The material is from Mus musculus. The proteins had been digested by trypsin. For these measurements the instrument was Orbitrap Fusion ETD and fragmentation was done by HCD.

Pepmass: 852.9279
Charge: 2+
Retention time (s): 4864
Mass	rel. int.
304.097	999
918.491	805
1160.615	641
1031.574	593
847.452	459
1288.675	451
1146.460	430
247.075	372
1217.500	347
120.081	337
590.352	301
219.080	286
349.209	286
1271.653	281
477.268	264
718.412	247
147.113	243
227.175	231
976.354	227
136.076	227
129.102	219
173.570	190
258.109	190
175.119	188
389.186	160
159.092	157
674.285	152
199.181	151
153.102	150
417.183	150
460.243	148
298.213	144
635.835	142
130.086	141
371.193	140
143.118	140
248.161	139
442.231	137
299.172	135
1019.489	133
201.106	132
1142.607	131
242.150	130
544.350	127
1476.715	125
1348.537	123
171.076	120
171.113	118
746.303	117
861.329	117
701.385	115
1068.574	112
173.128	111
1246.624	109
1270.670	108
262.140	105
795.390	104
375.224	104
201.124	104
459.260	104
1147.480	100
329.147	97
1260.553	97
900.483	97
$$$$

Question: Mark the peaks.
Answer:
  147.113 y1 +K
  248.161 y2 +T
  349.209 y3 +T
  477.268 y4 +Q
  590.352 y5 +L
  718.412 y6 +Q
  847.452 y7 +E
  918.491 y8 +A
  1031.574 y9 +L
  1160.615 y10 +E
  1288.675 y11 +Q
  701.385 y12^2 +L
  247.075 b2 +DM
  304.097 b3 +G
  417.183 b4 +L
  674.285 b6 +QE
  129.102 y1-H2O
  130.086 y1-NH3
  459.260 y4-H2O
  460.243 y4-NH3
  900.483 y8-H2O
  1142.607 y10-H2O
  1270.670 y11-H2O
  1271.653 y11-NH3
  635.835 y11-H2O^2
  219.080 a2
  389.186 a4
  143.118 internal GL-CO
  171.113 internal GL
  242.150 internal LQ
  258.109 internal QE
  299.172 internal GLQ
  329.147 internal AEQ
  371.193 internal LQE
  442.231 internal QELA

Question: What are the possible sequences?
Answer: DMGLQELAEQLQTTK
Match probability: 99%

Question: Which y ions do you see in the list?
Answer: y1, y2, y3, y4, y5, y6, y7, y8, y9, y10, y11 and y12.